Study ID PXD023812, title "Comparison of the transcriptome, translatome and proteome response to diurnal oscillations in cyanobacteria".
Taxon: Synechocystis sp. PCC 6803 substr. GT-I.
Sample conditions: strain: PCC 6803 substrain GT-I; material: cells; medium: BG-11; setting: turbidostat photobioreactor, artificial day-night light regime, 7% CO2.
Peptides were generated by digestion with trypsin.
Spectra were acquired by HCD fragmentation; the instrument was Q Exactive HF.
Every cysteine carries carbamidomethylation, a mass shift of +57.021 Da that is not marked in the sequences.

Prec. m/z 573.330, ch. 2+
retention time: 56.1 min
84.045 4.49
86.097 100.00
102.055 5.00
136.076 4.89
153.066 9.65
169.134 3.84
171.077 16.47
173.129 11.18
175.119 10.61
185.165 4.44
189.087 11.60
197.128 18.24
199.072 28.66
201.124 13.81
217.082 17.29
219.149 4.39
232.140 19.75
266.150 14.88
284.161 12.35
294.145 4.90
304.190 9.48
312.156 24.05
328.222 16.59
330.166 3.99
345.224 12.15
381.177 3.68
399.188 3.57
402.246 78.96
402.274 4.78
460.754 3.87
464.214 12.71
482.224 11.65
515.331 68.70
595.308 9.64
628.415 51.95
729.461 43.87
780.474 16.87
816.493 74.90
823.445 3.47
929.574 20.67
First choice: ESLSTLLGLGR, probability 99%
Elemental formula: C49H88N14O17
Theoretical neutral mass: 1144.6452 Da
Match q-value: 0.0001
From protein: Metalloprotease slr1322 (slr1322, P74002)
Species: Synechocystis sp.
Observed mass: 1144.645 Da
Assigned peaks:
* 86.097 = immonium L/I
* 402.246 = y4+
* 816.493 = y8+
* 515.331 = y5+
* 628.415 = y6+
* 729.461 = y7+
* 199.072 = b2-H2O+
* 312.156 = b3-H2O+
* 929.574 = y9+
* 232.140 = y2+
* 217.082 = b2+
* 328.222 = internal TLL
* 201.124 = internal SL
* 345.224 = y3+
* 189.087 = a2+
* 173.129 = internal SL-CO
* 175.119 = y1+
* 102.055 = a1+
* 84.045 = immonium E-H2O
* 330.166 = b3+
* 399.188 = b4-H2O+